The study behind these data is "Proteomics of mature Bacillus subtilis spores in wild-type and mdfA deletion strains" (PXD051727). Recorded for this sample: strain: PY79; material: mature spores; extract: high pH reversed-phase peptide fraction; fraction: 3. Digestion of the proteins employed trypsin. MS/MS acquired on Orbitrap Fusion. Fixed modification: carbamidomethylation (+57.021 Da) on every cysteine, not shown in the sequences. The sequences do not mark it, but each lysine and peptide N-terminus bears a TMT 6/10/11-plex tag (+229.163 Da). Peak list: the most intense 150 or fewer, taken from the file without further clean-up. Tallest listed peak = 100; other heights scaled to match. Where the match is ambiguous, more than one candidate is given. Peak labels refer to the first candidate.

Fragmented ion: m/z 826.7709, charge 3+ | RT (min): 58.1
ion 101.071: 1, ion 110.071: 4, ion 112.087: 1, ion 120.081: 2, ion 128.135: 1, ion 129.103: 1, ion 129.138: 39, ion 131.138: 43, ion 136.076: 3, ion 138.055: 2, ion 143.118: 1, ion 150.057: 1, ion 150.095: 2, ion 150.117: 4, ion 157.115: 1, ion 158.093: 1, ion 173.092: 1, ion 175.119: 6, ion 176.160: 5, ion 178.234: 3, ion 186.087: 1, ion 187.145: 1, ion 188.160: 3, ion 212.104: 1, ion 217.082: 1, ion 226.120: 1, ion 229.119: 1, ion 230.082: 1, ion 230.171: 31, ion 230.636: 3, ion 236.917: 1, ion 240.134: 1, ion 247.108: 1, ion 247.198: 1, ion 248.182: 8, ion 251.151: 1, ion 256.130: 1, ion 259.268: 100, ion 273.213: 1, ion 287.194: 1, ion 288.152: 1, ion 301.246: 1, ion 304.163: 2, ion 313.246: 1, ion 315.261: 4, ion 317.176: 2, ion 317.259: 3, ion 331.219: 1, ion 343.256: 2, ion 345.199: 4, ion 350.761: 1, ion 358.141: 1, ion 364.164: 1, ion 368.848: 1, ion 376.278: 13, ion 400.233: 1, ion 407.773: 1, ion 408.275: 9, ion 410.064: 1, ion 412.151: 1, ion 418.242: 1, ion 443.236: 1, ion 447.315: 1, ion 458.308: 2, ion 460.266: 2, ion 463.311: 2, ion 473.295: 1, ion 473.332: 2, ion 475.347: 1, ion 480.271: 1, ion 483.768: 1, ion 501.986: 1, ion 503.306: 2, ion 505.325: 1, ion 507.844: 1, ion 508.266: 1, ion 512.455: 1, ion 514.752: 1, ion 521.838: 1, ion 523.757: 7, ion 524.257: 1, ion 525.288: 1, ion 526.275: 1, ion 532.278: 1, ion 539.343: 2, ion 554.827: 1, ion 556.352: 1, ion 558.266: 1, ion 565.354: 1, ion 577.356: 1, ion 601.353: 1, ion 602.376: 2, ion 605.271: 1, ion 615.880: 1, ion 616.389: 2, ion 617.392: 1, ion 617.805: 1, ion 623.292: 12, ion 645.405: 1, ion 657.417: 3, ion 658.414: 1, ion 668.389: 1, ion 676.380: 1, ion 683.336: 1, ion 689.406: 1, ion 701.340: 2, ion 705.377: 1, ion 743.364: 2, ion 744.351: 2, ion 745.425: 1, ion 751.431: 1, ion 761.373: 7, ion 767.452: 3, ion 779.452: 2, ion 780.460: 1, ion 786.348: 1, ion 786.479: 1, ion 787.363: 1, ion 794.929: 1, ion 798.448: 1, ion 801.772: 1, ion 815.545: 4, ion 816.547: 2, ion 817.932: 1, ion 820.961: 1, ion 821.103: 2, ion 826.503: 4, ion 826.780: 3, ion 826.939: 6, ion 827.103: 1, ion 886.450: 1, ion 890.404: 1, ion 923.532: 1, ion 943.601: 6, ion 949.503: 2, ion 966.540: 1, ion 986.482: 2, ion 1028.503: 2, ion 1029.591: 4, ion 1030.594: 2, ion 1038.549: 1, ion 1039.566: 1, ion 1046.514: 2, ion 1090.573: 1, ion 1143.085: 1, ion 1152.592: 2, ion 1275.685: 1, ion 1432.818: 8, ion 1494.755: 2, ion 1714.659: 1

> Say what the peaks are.
175.119: y(1) +R
304.163: y(2) +E
460.266: y(3) +R
230.636: y(3)^2+
288.152: y(4)^2+ +D
761.373: y(5) +W
1046.514: y(8) +GLD
523.757: y(8)^2+
343.256: b(1) +I
350.761: b(2)^2+ +K
815.545: b(3) +D
408.275: b(3)^2+
943.601: b(4) +Q
521.838: b(5)^2+ +V
565.354: b(6)^2+ +S
615.880: b(7)^2+ +T
1432.818: b(9) +SN[+0.9840]
745.425: b(10)^2+ +G
1152.592: b(16)^2+
158.093: y(1)-NH3
443.236: y(3)-NH3
558.266: y(4)-NH3
743.364: y(5)-H2O
744.351: y(5)-NH3
1028.503: y(8)-H2O
514.752: y(8)-H2O^2+
556.352: b(6)-H2O^2+
315.261: a(1)
821.103: prec-NH3^3+
826.780: prec^3+
601.353: int. KDQ
101.071: imm. Q
112.087: imm. R-NH3
230.171: cleaved tag
128.135: reporter
129.138: reporter
131.138: reporter
524.257: y(8)^2+ isotope
816.547: b(3) isotope

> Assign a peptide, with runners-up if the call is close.
#1 IKDQVSTSN[+0.9840]GLDWDRER [0.99]